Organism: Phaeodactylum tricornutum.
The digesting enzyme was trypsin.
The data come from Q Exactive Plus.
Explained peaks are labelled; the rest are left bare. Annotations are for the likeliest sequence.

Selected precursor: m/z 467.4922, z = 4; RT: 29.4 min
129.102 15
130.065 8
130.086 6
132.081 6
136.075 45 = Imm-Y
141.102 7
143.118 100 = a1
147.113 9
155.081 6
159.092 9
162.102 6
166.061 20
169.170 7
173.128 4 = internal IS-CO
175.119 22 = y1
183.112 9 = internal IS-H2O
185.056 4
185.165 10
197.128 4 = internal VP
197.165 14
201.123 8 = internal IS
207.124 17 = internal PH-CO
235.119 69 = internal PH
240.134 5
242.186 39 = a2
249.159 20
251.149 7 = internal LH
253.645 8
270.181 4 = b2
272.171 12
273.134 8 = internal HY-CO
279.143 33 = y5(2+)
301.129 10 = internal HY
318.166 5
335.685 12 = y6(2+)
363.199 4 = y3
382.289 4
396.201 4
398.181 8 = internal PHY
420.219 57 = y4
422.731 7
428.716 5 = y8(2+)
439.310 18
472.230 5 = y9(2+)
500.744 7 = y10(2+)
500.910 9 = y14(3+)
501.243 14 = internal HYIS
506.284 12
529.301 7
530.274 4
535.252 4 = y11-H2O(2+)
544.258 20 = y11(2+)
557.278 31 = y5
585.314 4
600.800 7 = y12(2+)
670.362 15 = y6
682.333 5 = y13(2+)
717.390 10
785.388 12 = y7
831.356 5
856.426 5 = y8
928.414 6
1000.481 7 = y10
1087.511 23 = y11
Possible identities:
  [Carbamidomethyl]-LVPHYISGSADLHGSTR (55%)
  LVPH[Carbamidomethyl]YISGSADLHGSTR (15%)
Measured neutral mass: 1865.940 Da